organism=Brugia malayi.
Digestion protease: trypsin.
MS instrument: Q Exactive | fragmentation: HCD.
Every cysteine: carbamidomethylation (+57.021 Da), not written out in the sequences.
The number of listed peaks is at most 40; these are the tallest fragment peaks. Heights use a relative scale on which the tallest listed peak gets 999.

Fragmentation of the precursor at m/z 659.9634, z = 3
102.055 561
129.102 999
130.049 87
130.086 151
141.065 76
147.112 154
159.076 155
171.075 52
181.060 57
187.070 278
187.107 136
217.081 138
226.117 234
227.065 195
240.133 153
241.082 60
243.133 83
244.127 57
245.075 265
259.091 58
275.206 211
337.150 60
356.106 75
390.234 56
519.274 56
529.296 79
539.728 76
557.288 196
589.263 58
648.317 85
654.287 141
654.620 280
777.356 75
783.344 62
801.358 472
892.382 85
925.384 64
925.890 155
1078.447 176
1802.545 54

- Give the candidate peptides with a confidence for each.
  KEGEIEDVGEDEEEDKK
P(correct): 99%
Other possibilities: n/a

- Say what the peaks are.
  y1-18 (129.10); imm E (102.06); b7 (801.36); p-17^3 13C (654.62); y2 (275.21); b5 (557.29); y9 (1078.45); y1 (147.11); b2-18 (240.13); y1-17 (130.09); p-17^3 (654.29); y3-17^2 (187.11); y7 (892.38); y5 (648.32); a5 (529.30); y9^2 (539.73); y6 (777.36); y16^2 (925.38); b7-18 (783.34); y10^2 (589.26); y3 (390.23); y4 (519.27)

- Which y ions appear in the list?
  y1, y2, y3, y4, y5, y6, y7, y9, y10 and y16.

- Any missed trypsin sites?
  2, located after K1 and K16.

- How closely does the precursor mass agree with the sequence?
  Compared with the calculated m/z (659.9639), the error amounts to -0.7 ppm.

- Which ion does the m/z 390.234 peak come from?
  The peak at m/z 390.234 is the ion y3, which here means the last 3 residues (DKK), charge 1+.